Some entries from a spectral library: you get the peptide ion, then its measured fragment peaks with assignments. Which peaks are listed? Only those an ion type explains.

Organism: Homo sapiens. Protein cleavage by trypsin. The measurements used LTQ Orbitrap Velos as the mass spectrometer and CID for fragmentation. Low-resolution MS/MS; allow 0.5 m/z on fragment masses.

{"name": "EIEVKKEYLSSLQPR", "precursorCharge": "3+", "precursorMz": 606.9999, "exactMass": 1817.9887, "mz_array": [272.21, 354.26, 400.34, 513.24, 567.07, 675.09, 687.27, 688.31, 724.66, 800.57], "intensity_array": [13, 17, 16, 23, 10, 36, 100, 41, 31, 17], "ion": ["y2", "b3-18", "y3", "y4", "b9^2+", "y11^2+", "y6", "y6 M+1", "y12^2+", "y7"]}
Match confidence: high

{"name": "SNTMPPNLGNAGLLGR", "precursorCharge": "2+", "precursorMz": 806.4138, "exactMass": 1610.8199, "mz_array": [285.21, 303.28, 416.14, 434.31, 589.98, 628.36, 655.46, 697.12, 757.44, 1081.66, 1178.74, 1179.73], "intensity_array": [2, 2, 6, 3, 100, 3, 6, 5, 6, 2, 36, 15], "ion": ["b3-18", "b3", "b4-18", "b4", "y12^2+", "b6", "y13^2+", "y14-18^2+", "y8", "y11", "y12", "y12 M+1"]}
Match confidence: high